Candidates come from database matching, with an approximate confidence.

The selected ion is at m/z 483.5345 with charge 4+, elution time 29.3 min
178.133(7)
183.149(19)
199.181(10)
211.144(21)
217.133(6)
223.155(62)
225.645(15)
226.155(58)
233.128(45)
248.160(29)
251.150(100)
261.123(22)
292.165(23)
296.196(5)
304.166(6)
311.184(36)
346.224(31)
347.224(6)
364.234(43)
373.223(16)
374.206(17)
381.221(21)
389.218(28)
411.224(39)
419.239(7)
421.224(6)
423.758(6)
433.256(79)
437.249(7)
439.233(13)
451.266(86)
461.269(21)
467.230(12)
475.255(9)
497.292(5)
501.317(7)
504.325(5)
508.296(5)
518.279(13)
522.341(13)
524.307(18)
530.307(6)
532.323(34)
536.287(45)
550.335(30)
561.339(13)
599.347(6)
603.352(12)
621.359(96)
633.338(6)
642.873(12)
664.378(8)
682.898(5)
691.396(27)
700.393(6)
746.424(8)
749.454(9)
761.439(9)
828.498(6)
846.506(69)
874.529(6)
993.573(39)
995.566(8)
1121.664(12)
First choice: HLISVPYKFPKPLYTK
Reliability: 0.99
Also possible: n/a
Calculated mass: 1930.1080 Da
Backbone bonds with an ion: 13 of 15
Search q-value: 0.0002
Neutral mass: 1930.109 Da
Fragment assignments:
178.133(7) unknown
183.149(19) internal PL-CO
199.181(10) unknown
211.144(21) internal PL
217.133(6) b4-H2O^2
223.155(62) a2
225.645(15) unknown
226.155(58) internal PK
233.128(45) internal PY-CO
248.160(29) y2
251.150(100) b2
261.123(22) internal PY
292.165(23) internal YK
296.196(5) unknown
304.166(6) unknown
311.184(36) y5^2
346.224(31) b3-H2O
347.224(6) unknown
364.234(43) b3
373.223(16) internal KFP
374.206(17) internal PLY
381.221(21) unknown
389.218(28) internal PYK
411.224(39) y3
419.239(7) unknown
421.224(6) unknown
423.758(6) y7^2
433.256(79) b4-H2O
437.249(7) unknown
439.233(13) internal YKF
451.266(86) b4
461.269(21) y11^3
467.230(12) unknown
475.255(9) internal PLYT
497.292(5) y8^2
501.317(7) internal KFPK
504.325(5) unknown
508.296(5) unknown
518.279(13) unknown
522.341(13) a5
524.307(18) y4
530.307(6) unknown
532.323(34) b5-H2O
536.287(45) internal PYKF
550.335(30) b5
561.339(13) y9^2
599.347(6) unknown
603.352(12) y5-H2O
621.359(96) y5
633.338(6) internal PYKFP
642.873(12) y10^2
664.378(8) unknown
682.898(5) unknown
691.396(27) y11^2
700.393(6) unknown
746.424(8) unknown
749.454(9) y6
761.439(9) internal PYKFPK
828.498(6) y7-H2O
846.506(69) y7
874.529(6) unknown
993.573(39) y8
995.566(8) unknown
1121.664(12) y9

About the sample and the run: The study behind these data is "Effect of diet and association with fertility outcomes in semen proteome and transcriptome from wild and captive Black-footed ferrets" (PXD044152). The analysed material came from Mustela nigripes. Recorded for this sample: material: semen (pooled by diet group); method: C18 nanoLC 60 min, Orbitrap Exploris 480, data-dependent acquisition. Digestion of the proteins employed trypsin.